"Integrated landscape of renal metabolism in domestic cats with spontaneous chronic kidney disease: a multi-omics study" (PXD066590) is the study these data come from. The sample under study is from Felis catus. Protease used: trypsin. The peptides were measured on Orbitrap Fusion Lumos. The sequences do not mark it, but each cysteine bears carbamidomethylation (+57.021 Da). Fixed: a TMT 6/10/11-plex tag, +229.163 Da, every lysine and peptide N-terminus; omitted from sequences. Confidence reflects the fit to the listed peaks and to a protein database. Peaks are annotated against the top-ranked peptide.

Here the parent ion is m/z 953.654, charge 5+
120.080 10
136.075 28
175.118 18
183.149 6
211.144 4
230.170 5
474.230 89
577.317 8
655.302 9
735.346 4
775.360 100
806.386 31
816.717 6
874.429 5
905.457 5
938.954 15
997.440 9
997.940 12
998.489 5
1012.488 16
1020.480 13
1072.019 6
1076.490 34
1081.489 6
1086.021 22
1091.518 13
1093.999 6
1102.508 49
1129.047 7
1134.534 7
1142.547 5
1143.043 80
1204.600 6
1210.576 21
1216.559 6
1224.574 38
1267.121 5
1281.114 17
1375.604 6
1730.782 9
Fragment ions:
120.080 → imm. F
136.075 → imm. Y
175.118 → y1
183.149 → int. LP-CO
211.144 → int. LP
230.170 → tag ion
474.230 → y4
577.317 → b3
655.302 → int. PLSNQD
735.346 → y19^3+
775.360 → y13^2+
806.386 → b5
874.429 → b13^2+
905.457 → b6
938.954 → b14^2+
997.440 → y17^2+
997.940 → y17^2+ isotope
1012.488 → b15^2+
1020.480 → b7
1086.021 → b16^2+
1091.518 → b8
1093.999 → y19-NH3^2+
1102.508 → y19^2+
1134.534 → b17-NH3^2+
1143.043 → b17^2+
1204.600 → b9
1224.574 → b18^2+
1281.114 → b19^2+
Assignment: AFQ[Deamidated]NDVDALCNLREFFNYLPLSNQDPAPIRECHDPSDR
Chance of being right: 0.75
Competing matches: AFQN[Deamidated]DVDALCNLREFFNYLPLSNQDPAPIRECHDPSDR (0.15)
Source protein: Propionyl-CoA carboxylase beta chain, mitochondrial (PCCB, A0ABI7ZH36)
Position in protein: 352-389
Protein's organism: Felis catus